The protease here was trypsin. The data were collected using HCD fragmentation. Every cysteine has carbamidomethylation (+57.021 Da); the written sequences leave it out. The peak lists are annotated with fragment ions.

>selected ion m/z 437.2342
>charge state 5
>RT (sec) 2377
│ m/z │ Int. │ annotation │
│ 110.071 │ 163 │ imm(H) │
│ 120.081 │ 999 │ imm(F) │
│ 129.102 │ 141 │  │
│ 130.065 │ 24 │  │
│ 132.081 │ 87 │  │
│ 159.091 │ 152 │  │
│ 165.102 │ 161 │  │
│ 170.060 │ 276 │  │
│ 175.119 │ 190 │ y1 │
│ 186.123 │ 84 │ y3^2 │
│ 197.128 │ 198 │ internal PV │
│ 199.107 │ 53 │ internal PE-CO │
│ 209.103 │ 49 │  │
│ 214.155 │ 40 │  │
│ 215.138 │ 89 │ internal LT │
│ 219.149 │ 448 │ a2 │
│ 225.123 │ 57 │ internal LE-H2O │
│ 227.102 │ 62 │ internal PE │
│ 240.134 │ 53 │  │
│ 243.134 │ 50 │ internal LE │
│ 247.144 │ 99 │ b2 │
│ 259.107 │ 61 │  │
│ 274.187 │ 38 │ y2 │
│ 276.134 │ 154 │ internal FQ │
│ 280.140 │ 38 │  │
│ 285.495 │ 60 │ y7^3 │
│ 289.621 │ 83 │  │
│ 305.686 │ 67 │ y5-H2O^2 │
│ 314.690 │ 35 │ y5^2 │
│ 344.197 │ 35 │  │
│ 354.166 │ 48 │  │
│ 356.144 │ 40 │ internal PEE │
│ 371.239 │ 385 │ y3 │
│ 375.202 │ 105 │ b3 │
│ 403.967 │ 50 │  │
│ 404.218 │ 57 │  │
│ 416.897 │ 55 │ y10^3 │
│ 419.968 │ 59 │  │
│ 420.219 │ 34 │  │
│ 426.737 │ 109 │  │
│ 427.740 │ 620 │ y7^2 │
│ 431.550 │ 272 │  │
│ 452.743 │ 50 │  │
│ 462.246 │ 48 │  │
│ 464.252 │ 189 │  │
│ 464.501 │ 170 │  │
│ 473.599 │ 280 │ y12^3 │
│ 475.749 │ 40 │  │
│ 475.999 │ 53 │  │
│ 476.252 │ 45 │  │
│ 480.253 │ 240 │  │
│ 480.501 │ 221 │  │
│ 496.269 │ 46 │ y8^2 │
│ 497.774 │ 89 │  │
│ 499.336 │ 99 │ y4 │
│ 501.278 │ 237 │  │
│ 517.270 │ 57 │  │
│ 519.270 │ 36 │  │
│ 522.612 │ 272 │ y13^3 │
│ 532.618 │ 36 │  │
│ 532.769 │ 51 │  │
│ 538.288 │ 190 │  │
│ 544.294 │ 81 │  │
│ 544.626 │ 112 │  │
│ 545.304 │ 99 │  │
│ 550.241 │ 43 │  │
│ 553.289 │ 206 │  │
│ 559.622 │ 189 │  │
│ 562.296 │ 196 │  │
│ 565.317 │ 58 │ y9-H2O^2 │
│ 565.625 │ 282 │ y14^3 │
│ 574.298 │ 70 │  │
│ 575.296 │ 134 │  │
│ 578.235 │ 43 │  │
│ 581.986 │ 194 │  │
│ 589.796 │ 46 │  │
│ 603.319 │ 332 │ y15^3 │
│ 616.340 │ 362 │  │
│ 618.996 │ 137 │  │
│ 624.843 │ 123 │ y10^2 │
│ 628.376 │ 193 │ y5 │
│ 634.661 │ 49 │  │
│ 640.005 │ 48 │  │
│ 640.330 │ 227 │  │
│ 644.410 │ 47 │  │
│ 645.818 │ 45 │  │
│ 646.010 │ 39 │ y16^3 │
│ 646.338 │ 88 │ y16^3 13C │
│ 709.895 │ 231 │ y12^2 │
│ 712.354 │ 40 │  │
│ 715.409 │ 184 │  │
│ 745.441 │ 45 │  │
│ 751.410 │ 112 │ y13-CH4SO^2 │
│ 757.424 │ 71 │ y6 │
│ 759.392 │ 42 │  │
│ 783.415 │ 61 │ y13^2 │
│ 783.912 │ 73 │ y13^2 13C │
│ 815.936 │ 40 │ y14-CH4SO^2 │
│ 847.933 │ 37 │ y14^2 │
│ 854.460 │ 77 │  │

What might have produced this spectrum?
VFQLEM[Oxidation]GLTRHPEEKPVR
Assignment confidence: very high, 99%
Runners-up: none in contention

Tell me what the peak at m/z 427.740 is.
Assignment for m/z 427.740: y7^2, i.e. the last 7 residues (PEEKPVR), charge 2+.